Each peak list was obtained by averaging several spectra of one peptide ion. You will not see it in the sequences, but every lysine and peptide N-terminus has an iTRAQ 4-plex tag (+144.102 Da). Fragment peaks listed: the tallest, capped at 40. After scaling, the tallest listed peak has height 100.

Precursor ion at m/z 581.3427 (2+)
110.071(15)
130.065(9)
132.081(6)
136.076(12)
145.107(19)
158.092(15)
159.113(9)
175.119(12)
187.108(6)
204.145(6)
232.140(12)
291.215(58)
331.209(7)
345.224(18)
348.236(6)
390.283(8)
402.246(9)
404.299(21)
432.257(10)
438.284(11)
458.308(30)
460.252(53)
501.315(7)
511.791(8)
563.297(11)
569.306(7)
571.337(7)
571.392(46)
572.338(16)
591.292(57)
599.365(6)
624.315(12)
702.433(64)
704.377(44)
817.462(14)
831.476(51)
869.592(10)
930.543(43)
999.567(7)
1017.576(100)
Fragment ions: y1 +R (175.119); y3 +LG (345.224); y4 +I (458.308); y5 +L (571.392); y6 +M (702.433); y7 +E (831.476); b1 +S (232.140); b2 +V (331.209); b3 +E (460.252); b4 +M (591.292); b5 +L (704.377); b6 +I (817.462); b7 +L (930.543); y1-NH3 (158.092); a1 (204.145); a3 (432.257); a4 (563.297); precursor-H2O++ (572.338); intact tag (145.107)
First choice: SVEMLILGR
Certainty: very strong
Modifications: only the fixed ones
Formula: C48[13C]3H92N13[15N]O14S
Theoretical neutral mass: 1160.6709 Da
Explained intensity: 61%
Order taken from the database: none

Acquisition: The biological material was derived from Plasmodium falciparum. Fragmentation was carried out by HCD.